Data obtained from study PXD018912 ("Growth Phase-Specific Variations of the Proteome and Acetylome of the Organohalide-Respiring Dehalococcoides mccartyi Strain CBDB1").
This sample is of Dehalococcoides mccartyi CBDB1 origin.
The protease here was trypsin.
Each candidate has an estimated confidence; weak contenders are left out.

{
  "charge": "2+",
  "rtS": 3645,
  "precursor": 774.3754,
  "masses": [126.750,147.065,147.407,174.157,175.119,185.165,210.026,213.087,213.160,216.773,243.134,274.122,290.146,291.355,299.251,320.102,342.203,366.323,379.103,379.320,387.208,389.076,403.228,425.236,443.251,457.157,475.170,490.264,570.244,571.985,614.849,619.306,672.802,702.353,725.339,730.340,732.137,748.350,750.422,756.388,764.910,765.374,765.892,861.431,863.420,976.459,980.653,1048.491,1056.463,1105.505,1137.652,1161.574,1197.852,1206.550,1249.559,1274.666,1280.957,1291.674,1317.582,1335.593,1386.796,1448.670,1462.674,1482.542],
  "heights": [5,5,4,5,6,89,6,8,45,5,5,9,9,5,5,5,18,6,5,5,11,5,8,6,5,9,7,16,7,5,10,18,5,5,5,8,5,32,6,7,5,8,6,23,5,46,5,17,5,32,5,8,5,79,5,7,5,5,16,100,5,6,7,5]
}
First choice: VIETEDLEESIDR
Match probability: 0.99
Runners-up: none
Chemical formula: C64H106N16O28 | Calculated mass: 1546.7362 Da | Mass error: +0.0 ppm | Bond coverage: 12 of 12 | Taxon: Dehalococcoides mccartyi | Neutral mass: 1546.736 Da | Order taken from the database: none
Assigned peaks: 175.119: y1+, 185.165: a2+, 213.160: b2+, 243.134: internal IE, 290.146: y2+, 342.203: b3+, 403.228: y3+, 425.236: b4-H2O+, 443.251: b4+, 475.170: internal ETED, 490.264: y4+, 619.306: y5+, 730.340: y6-H2O+, 748.350: y6+, 765.374: p-H2O++, 861.431: y7+, 976.459: y8+, 1105.505: y9+, 1206.550: y10+, 1317.582: y11-H2O+, 1335.593: y11+, 1448.670: y12+